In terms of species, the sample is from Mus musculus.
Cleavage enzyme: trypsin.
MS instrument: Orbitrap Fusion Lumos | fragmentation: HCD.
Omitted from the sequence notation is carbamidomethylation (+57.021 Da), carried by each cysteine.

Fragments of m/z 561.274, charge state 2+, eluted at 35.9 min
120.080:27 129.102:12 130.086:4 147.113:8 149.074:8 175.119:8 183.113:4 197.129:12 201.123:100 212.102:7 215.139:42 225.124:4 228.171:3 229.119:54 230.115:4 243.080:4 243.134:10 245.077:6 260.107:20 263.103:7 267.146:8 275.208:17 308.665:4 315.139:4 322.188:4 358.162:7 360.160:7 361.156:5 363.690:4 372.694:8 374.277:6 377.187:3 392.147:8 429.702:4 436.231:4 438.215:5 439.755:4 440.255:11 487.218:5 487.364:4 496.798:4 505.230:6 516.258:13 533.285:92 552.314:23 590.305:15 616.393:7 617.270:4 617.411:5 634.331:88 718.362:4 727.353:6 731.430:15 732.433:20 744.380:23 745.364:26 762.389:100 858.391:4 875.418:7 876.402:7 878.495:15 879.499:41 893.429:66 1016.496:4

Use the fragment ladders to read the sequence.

A neutral mass of 1120.533 Da follows from the precursor at m/z 561.274 with charge 2+.

y-ion series, C-terminus onward, starting at 19.018 (water plus a proton):
y1 175.119: +156.101 = R
y2 322.188: +147.069 = F
y3 436.231: +114.043 = N
y4 533.285: +97.054 = P
y5 634.331: +101.046 = T
y6 762.389: +128.058 = Q
y7 893.429: +131.040 = M
From the last y ion up to MH+: 228.11 = possibly D + L/I, or E + V, or M + P (order not shown)

b series | from N-terminus | start H+ (1.007):
b2 229.119: +228.112 = possibly D + L/I, or E + V, or M + P (order not shown)
b3 360.160: +131.041 = M

These steps get as far as <228.112>MQTPNFR, leaving the gaps open.

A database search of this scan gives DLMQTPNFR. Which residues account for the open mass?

DL accounts for the 228.112 gap (calc. 228.111).
Peptide mass: 1120.534 Da (calculated).

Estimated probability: 99%
Peak labels:
ion	m/z
a2	201.123
y6	762.389
y4	533.285
y5	634.331
y7	893.429
b2	229.119
immonium F	120.080
y6-NH3	745.364
y6-H2O	744.380
MQ internal	260.107
y4-NH3	516.258
y6-H2O^2	372.694
y1	175.119
y4^2	267.146
y7-NH3	876.402
PN internal	212.102
y7-H2O	875.418
b3	360.160
MQT internal	361.156
y7-H2O^2	438.215
QT internal	230.115
y2	322.188
y3	436.231
y5-H2O^2	308.665